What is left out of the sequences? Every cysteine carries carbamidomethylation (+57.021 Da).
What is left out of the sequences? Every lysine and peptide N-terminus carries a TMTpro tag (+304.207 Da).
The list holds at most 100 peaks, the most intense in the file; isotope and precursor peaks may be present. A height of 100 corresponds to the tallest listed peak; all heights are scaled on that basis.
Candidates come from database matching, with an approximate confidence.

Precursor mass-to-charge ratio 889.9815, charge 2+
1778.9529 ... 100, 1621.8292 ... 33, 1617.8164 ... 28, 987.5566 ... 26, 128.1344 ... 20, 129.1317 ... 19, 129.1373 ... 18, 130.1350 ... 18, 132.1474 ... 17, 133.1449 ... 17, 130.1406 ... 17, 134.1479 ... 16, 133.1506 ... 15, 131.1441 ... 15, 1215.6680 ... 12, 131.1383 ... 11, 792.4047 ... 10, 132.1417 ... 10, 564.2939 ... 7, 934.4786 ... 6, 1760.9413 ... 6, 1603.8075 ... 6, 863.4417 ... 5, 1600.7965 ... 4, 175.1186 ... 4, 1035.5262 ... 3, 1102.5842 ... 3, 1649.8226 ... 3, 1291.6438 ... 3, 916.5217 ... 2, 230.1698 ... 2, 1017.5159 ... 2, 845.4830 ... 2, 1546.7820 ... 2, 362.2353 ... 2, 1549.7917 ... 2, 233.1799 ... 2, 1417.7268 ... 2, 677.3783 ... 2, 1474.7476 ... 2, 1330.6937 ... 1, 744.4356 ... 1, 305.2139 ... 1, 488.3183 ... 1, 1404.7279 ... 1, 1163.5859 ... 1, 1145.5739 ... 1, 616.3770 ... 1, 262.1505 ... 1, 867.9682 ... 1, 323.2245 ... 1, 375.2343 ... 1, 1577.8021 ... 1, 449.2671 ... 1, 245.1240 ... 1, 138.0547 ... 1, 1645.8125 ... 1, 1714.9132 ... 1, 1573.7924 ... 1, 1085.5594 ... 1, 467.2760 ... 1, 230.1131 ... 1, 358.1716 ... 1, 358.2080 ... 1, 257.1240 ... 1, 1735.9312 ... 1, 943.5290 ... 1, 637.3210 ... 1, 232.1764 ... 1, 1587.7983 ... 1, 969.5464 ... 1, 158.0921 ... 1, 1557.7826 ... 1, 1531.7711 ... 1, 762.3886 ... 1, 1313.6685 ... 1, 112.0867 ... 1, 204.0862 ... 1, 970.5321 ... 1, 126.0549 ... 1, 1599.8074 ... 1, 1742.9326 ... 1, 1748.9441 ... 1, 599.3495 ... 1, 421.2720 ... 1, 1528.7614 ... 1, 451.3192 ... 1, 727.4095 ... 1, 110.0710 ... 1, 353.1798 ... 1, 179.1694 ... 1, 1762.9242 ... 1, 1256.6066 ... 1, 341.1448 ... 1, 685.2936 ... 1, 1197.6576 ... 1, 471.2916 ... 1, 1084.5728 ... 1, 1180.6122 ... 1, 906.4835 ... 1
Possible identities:
1) GSDLDAATQQLLSR (confidence 0.99)
Formula: C68[13C]7H128N20[15N]2O27 | Monoisotopic mass: 1777.9495 Da | Error: -0.6 ppm | Matched intensity: 79% | Bonds covered: 13 of 13 | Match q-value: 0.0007 | Termini: one end was not made by the enzyme | Order not fixed by the main ion series: none
Identified fragments: 175.12 (y1); 262.15 (y2); 375.23 (y3); 488.32 (y4); 616.38 (y5); 744.44 (y6); 845.48 (y7); 916.52 (y8); 987.56 (y9); 1102.58 (y10); 1215.67 (y11); 1330.69 (y12); 1417.73 (y13); 362.24 (b1); 449.27 (b2); 564.29 (b3); 677.38 (b4); 792.40 (b5); 863.44 (b6); 934.48 (b7); 1035.53 (b8); 1163.59 (b9); 1291.64 (b10); 1404.73 (b11); 158.09 (y1-NH3); 245.12 (y2-NH3); 358.21 (y3-NH3); 471.29 (y4-NH3); 599.35 (y5-NH3); 727.41 (y6-NH3); 969.55 (y9-H2O); 970.53 (y9-NH3); 1084.57 (y10-H2O); 1085.56 (y10-NH3); 1197.66 (y11-H2O); 1313.67 (y12-NH3); 1017.52 (b8-H2O); 1145.57 (b9-H2O); 421.27 (a2); 906.48 (a7); 1778.95 (p); 358.17 (int TQQ); 112.09 (immonium R-NH3); 305.21 (intact tag); 128.13 (reporter ion); 129.13 (reporter ion); 129.14 (reporter ion); 130.14 (reporter ion); 130.14 (reporter ion); 131.14 (reporter ion); 131.14 (reporter ion); 132.14 (reporter ion); 132.15 (reporter ion); 133.14 (reporter ion); 133.15 (reporter ion); 134.15 (reporter ion)

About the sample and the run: The sample material stems from Rattus norvegicus. Sample details: material: hippocampus; time: aged (70 weeks old at start); tmt mix: ethanol gavage and water gavage rats; fraction: 21. The digesting enzyme was trypsin. Instrument: Q Exactive HF.